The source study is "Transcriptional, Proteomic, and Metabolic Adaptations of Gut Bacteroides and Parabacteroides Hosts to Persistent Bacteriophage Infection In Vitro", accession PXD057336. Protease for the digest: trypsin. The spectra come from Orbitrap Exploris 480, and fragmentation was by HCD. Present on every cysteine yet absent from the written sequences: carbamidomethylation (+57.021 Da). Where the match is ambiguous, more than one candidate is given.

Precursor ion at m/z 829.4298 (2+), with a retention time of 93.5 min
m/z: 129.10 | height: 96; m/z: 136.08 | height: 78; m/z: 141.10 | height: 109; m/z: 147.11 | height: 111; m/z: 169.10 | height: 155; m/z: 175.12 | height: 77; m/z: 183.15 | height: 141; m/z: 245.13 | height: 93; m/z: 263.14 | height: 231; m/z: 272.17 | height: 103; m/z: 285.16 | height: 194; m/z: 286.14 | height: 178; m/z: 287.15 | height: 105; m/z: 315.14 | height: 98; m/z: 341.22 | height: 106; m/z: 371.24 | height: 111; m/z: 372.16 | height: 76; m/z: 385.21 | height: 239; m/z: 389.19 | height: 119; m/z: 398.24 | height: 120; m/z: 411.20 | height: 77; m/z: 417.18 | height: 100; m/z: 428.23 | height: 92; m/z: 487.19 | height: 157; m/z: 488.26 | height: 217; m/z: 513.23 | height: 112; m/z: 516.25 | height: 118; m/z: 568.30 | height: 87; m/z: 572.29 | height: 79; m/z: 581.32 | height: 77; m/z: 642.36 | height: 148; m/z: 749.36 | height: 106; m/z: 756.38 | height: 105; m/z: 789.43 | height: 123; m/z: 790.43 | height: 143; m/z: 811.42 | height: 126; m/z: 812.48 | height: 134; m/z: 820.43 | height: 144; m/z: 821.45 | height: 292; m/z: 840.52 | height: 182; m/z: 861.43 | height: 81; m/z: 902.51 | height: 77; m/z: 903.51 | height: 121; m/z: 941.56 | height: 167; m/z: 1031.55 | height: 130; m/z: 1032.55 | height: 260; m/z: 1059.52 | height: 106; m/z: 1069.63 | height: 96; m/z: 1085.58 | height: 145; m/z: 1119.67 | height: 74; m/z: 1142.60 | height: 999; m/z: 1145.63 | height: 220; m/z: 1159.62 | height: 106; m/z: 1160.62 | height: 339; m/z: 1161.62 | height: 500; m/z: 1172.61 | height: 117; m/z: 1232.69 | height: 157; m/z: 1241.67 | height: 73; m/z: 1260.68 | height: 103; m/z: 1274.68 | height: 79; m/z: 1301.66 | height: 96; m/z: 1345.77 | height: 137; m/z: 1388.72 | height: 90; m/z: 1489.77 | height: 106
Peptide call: PATNEIELFGVDVPR picked at isotope +1
Confidence: 90%
Mods: none
Theoretical neutral mass: 1655.8519 Da
Backbone bonds with an ion: 9 of 14
Fragment ions:
mz,ion
175.12,y1
272.17,y2
371.24,y3
642.36,y6
789.43,y7
902.51,y8
1031.55,y9
169.10,b2
513.23,b5
141.10,a2
820.43,parent-NH3^2
790.43,y7 iso1
903.51,y8 iso1
1032.55,y9 iso1